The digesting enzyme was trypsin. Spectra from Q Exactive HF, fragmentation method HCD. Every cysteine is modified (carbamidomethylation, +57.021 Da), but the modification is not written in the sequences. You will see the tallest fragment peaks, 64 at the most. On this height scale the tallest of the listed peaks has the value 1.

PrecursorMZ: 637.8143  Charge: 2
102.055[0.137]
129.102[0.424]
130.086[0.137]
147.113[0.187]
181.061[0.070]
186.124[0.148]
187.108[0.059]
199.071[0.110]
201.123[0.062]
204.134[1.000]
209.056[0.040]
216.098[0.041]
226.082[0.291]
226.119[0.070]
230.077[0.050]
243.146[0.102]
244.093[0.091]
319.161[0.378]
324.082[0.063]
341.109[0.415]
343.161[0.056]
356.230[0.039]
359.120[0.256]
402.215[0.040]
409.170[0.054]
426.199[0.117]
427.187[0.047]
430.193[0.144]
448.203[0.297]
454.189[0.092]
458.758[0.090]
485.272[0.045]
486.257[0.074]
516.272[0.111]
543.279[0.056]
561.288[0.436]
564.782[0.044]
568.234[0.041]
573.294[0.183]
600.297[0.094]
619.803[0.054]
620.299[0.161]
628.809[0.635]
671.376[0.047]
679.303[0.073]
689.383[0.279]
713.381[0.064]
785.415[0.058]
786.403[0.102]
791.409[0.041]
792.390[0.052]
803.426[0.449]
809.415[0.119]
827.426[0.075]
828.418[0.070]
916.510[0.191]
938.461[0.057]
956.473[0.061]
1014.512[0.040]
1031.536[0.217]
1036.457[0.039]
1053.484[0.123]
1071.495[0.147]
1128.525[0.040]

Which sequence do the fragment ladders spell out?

The neutral mass is 1273.614 Da for the 2+ precursor at m/z 637.8143.

y series, read from the C-terminus, beginning at water plus a proton (19.018):
y1 147.113: +128.095 = K
y2 204.134: +57.021 = G
y3 319.161: +115.027 = D
y4 448.203: +129.042 = E
y5 561.288: +113.085 = L/I
y6 689.383: +128.095 = K
y7 803.426: +114.043 = N
y8 916.510: +113.084 = L/I
y9 1031.536: +115.026 = D
MH+ exceeds the last y ion by 243.09, corresponding to a gap (could be D + Q, or E + N, or G + W, in either order)

b ions: N-terminus first, starting mass one proton (1.007):
b2 244.093: +243.086 = a gap (could be D + Q, or E + N, or G + W, in either order)
b3 359.120: +115.027 = D
b ion 827.426: +468.306 = a stretch of undetermined residues
b ion 956.473: +129.047 = E
b ion 1071.495: +115.022 = D
b ion 1128.525: +57.030 = G
(MH+ - H2O) less the final b ion: 128.09 = K

Putting the steps together: <243.086>DLNKLEDGK. This is not a full sequence. L stands for leucine or isoleucine, which have the same mass.

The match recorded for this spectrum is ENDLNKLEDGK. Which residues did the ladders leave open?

243.086: EN, 243.086 by calculation
The peptide's calculated mass is 1273.615 Da.

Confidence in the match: 99%
Assignments: {"y2": 204.134, "precursor-H2O++": 628.809, "y7": 803.426, "y5": 561.288, "y1-H2O": 129.102, "b3-H2O": 341.109, "y3": 319.161, "y4": 448.203, "b2-H2O": 226.082, "y6": 689.383, "b3": 359.120, "y9": 1031.536, "y8": 916.510, "y1": 147.113, "y10++": 573.294, "y2-H2O": 186.124, "b9": 1071.495, "y4-H2O": 430.193, "a1": 102.055, "y1-NH3": 130.086, "b9-H2O": 1053.484, "b7-H2O": 809.415, "y9++": 516.272, "y7-NH3": 786.403, "int NK": 243.146, "b4-H2O": 454.189, "b2": 244.093, "y8++": 458.758, "b7": 827.426, "int KLED": 486.257, "b8": 956.473, "y2-NH3": 187.108, "y7-H2O": 785.415, "b8-H2O": 938.461, "y5-H2O": 543.279, "int NDL": 343.161, "int ND": 230.077, "y6-H2O": 671.376, "int NKLE": 485.272, "y10-NH3++": 564.782, "b5-H2O": 568.234, "a2": 216.098, "b10": 1128.525, "y9-NH3": 1014.512, "y7++": 402.215, "int LNK": 356.230}